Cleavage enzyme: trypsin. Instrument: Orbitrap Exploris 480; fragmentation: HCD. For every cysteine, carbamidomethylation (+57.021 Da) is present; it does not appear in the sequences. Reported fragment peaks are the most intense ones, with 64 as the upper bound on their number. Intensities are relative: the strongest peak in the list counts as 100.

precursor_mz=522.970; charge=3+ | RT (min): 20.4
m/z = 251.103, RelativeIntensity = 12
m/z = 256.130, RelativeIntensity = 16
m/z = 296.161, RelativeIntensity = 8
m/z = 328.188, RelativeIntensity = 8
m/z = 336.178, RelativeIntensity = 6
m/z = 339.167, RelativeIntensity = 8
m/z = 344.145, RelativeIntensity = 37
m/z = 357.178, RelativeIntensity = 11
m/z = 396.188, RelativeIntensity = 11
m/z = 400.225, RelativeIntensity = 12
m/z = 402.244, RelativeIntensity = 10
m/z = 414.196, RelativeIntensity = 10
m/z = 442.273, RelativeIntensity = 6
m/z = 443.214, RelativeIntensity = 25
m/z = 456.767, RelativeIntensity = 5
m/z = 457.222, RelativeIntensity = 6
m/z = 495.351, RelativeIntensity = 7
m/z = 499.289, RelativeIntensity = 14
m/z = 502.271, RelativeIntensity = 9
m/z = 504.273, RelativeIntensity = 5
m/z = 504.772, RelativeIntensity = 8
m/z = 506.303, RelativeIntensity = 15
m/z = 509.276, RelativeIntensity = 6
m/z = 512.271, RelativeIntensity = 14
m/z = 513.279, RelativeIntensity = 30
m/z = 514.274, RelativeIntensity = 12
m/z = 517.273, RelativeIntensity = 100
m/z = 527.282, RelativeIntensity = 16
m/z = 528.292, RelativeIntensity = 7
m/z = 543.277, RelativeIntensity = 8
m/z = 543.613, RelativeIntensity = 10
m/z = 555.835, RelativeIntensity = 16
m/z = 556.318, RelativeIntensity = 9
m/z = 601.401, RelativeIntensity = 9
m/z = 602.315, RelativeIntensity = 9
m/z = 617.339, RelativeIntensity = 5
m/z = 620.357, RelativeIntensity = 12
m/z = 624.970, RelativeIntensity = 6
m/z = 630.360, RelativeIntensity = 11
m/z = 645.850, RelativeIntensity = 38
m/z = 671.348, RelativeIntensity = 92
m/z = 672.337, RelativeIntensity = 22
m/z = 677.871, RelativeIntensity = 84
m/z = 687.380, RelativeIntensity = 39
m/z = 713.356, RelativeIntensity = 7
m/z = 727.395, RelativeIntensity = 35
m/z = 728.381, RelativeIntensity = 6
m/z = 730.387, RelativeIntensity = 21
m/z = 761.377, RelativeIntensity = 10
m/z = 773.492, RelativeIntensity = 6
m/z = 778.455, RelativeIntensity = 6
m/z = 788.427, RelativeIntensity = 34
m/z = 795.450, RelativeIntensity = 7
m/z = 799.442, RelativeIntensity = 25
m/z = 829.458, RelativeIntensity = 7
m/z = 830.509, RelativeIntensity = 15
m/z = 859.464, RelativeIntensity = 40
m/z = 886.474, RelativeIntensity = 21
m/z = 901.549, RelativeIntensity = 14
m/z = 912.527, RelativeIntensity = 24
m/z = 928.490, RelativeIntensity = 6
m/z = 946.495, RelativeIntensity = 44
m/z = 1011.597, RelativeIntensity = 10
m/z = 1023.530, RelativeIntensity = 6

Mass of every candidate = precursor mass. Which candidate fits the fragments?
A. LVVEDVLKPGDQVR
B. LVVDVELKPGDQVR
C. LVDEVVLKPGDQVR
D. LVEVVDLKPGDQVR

C, peptide LVDEVVLKPGDQVR. b and y ions with a match: 12 for A, 10 for B, 14 for C and 11 for D.

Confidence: 90%
Matched peaks: 517.273 [y4]; 671.348 [y6]; 677.871 [y12²⁺]; 344.145 [int VDE]; 799.442 [y7]; 443.214 [int VDEV]; 912.527 [y8]; 555.835 [y10²⁺]; 506.303 [y9²⁺]; 400.225 [y7²⁺]; 620.357 [y11²⁺]; 1011.597 [y9]; 402.244 [y3]; 328.188 [b3]; 336.178 [y6²⁺]; 456.767 [y8²⁺]